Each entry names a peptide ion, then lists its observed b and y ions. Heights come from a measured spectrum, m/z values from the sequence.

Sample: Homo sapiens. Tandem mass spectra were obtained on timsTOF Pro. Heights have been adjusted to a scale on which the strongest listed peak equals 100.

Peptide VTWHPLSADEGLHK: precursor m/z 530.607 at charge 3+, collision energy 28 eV
284.1717 ... 14 "y2"
385.1956 ... 27 "y7++"
387.2027 ... 10 "b3"
397.2558 ... 19 "y3"
411.2189 ... 22 "b7++"
454.2773 ... 35 "y4"
504.2509 ... 15 "b9++"
524.2616 ... 22 "b4"
533.7800 ... 39 "y10++"
583.3198 ... 34 "y5"
602.3094 ... 52 "y11++"
621.3143 ... 23 "b5"
695.3491 ... 21 "y12++"
698.3468 ... 25 "y6"
722.3544 ... 17 "b13++"
734.3984 ... 15 "b6"
745.8730 ... 82 "y13++"
769.3839 ... 39 "y7"
821.4305 ... 9 "b7"
856.4159 ... 59 "y8"
892.4676 ... 24 "b8"
969.5000 ... 24 "y9"
1007.4945 ... 8 "b9"
1066.5527 ... 100 "y10"
1136.5371 ... 15 "b10"
1193.5586 ... 29 "b11"
1203.6117 ... 17 "y11"

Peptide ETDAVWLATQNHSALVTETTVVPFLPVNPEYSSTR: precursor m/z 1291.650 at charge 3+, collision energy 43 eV
753.8830 ... 93 "y13++"
953.4323 ... 51 "y8"
1034.5027 ... 66 "b19++"
1115.5367 ... 69 "b10"
1134.5608 ... 75 "b21++"
1149.5535 ... 73 "y10"
1184.0950 ... 100 "b22++"
1232.6213 ... 60 "b23++"
1306.1555 ... 63 "b24++"
1506.7587 ... 35 "y13"
1605.8271 ... 66 "y14"

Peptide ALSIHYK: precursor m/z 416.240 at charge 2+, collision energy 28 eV
310.1761 ... 42 "y2"
447.2350 ... 43 "y3"
560.3191 ... 13 "y4"
647.3511 ... 100 "y5"
760.4352 ... 23 "y6"

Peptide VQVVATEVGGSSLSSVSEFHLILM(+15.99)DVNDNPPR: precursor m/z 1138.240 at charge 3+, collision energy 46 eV
228.1343 ... 79 "b2"
327.2027 ... 82 "b3"
369.2245 ... 68 "y3"
426.2711 ... 80 "b4"
483.2674 ... 83 "y4"
497.3082 ... 85 "b5"
598.3559 ... 45 "b6"
727.3985 ... 52 "b7"
811.4057 ... 42 "y7"
826.4669 ... 100 "b8"
883.4883 ... 69 "b9"
926.4326 ... 55 "y8"
940.5098 ... 39 "b10"
1027.5419 ... 90 "b11"
1050.0149 ... 96 "y18++"
1073.4680 ... 43 "y9"
1186.5521 ... 22 "y10"
1193.5890 ... 83 "y21++"
1294.1265 ... 90 "y24++"
1343.6606 ... 60 "y25++"
1458.7058 ... 50 "y27++"
1494.2244 ... 70 "y28++"

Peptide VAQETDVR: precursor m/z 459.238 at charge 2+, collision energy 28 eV
274.1874 ... 100 "y2"
389.2143 ... 68 "y3"
428.2140 ... 25 "b4"
490.2620 ... 35 "y4"
619.3046 ... 36 "y5"
747.3632 ... 99 "y6"
818.4003 ... 88 "y7"